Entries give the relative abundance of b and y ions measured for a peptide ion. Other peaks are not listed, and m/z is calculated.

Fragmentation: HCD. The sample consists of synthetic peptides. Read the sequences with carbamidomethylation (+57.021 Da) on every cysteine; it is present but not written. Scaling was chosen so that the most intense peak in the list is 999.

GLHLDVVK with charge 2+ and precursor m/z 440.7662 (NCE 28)
147.113:271 (y1)
171.113:34 (b2)
246.181:63 (y2)
308.172:167 (b3)
318.179:4 (b6²⁺)
345.250:87 (y3)
355.713:999 (y6²⁺)
412.255:61 (y7²⁺)
421.256:42 (b4)
460.277:72 (y4)
536.283:120 (b5)
573.361:217 (y5)
635.351:219 (b6)
710.420:172 (y6)
734.420:86 (b7)

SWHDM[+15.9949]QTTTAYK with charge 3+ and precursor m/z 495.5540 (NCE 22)
147.113:127 (y1)
241.634:36 (y4²⁺)
274.119:95 (b2)
292.158:59 (y5²⁺)
310.176:99 (y2)
337.124:146 (b5²⁺)
342.682:66 (y6²⁺)
381.213:142 (y3)
401.153:185 (b6²⁺)
411.178:61 (b3)
451.677:312 (b7²⁺)
480.229:111 (y8²⁺)
482.261:467 (y4)
502.201:50 (b8²⁺)
526.204:118 (b4)
583.309:999 (y5)
606.272:201 (y10²⁺)
673.240:133 (b5)
684.356:509 (y6)
699.311:79 (y11²⁺)
801.298:121 (b6)
812.415:69 (y7)
902.346:39 (b7)

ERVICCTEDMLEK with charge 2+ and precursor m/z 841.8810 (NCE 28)
147.113:722 (y1)
276.155:722 (y2)
389.239:326 (y3)
498.303:120 (b4)
520.280:657 (y4)
582.245:518 (b9²⁺)
647.765:179 (b10²⁺)
704.307:108 (b11²⁺)
777.360:599 (y12²⁺)
1048.455:112 (b8)
1163.482:999 (b9)
1185.458:150 (y9)
1294.522:565 (b10)
1407.607:684 (b11)
1536.649:339 (b12)

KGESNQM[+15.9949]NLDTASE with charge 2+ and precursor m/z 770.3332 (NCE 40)
148.060:673 (y1)
186.124:40 (b2)
235.092:999 (y2)
306.130:59 (y3)
315.166:104 (b3)
396.171:131 (b7²⁺)
402.198:70 (b4)
453.193:99 (b8²⁺)
509.735:108 (b9²⁺)
516.241:124 (b5)
567.248:16 (b10²⁺)
617.772:19 (b11²⁺)
644.300:249 (b6)
791.335:141 (b7)
905.378:300 (b8)
1018.462:55 (b9)
1133.489:63 (b10)